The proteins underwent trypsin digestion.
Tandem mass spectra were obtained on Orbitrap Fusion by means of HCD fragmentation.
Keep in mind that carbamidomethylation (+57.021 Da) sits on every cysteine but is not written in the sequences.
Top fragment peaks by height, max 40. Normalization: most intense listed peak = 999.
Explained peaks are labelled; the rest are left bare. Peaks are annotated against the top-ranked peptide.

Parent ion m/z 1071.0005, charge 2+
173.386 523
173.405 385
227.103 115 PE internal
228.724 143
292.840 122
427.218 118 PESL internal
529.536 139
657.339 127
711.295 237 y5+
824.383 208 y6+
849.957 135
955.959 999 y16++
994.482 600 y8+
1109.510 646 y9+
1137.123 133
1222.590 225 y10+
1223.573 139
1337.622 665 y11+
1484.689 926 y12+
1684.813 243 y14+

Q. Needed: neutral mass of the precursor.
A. Neutral mass = 2 × (m/z − 1.00728) = 2139.986 Da.

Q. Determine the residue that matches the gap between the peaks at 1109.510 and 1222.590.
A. Difference 113.080, in line with leucine or isoleucine (L/I) (residue mass 113.084).

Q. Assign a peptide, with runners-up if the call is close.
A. ETPESLFDIDGLLYDEER (prob. 0.99)

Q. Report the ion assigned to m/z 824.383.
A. That peak, m/z 824.383, is y6+: the last 6 residues (LYDEER), charge 1+.

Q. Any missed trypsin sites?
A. Zero missed sites.